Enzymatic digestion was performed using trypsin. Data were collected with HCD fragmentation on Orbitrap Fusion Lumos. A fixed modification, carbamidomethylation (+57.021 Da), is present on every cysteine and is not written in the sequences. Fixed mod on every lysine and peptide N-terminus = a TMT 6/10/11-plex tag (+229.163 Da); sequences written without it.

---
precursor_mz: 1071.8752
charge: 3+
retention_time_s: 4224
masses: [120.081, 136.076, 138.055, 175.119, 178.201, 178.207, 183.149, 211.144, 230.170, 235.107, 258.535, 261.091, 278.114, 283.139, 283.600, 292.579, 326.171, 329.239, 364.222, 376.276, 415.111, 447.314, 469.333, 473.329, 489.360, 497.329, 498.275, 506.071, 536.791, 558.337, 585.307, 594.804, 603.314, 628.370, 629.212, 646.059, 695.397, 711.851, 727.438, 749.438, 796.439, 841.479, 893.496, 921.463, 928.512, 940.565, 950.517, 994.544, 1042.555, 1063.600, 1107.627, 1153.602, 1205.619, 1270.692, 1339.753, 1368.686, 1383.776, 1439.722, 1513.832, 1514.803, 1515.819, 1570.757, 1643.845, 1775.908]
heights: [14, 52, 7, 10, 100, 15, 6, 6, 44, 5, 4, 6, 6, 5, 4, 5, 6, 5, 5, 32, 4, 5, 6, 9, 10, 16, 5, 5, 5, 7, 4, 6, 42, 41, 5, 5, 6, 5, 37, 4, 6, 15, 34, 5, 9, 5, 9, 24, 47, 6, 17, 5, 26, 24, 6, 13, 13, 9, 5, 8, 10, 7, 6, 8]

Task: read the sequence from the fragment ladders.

For the precursor at m/z 1071.8752 in charge state 3+, the neutral mass is 3212.604 Da.

y ions read from the C-terminal end; the starting point is water plus a proton (19.018):
y1 175.119: +156.101 = R
y? 558.337: +383.218 = an unassigned stretch
y? 695.397: +137.060 = H
y? 796.439: +101.042 = T
y? 893.496: +97.057 = P
y? 994.544: +101.048 = T
y? 1107.627: +113.083 = L/I
y? 1270.692: +163.065 = Y
y? 1383.776: +113.084 = L/I
y? 1514.803: +131.027 = M
y? 1643.845: +129.042 = E
From the final y ion to the full peptide (MH+): 1569.77 = an unassigned stretch

Take a proton (1.007) as the start and read the b series from the N-terminus:
b? 497.329: +496.322 = an unassigned stretch
b? 628.370: +131.041 = M
b? 727.438: +99.068 = V
b? 841.479: +114.041 = N
b? 928.512: +87.033 = S
b? 1042.555: +114.043 = N
b? 1205.619: +163.064 = Y
b? 1368.686: +163.067 = Y
b? 1439.722: +71.036 = A
b? 1570.757: +131.035 = M

Reading, N- to C-terminus: (496.322 Da)MVNSNYYAMEMLYLTPTH(383.218 Da)R (unresolved stretches are given as masses). L = Leu or Ile.

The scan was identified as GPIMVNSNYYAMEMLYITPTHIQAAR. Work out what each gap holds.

[TMT6plex]-GPI accounts for the 496.322 gap (calc. 496.321).
IQAA accounts for the 383.218 gap (calc. 383.217).
The whole peptide comes to 3212.602 Da, against 3212.604 measured.

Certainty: confident, 99%
Assignments:
136.076	imm(Y)
175.119	y1
183.149	int. PI-CO
211.144	int. PI
230.170	whole tag
235.107	int. YA
261.091	int. ME
278.114	int. NY
469.333	a3
497.329	b3
558.337	y5
628.370	b4
695.397	y6
727.438	b5
796.439	y7
841.479	b6
893.496	y8
928.512	b7
994.544	y9
1042.555	b8
1107.627	y10
1205.619	b9
1270.692	y11
1368.686	b10
1383.776	y12
1439.722	b11
1514.803	y13
1515.819	y13 13C
1570.757	b12
1643.845	y14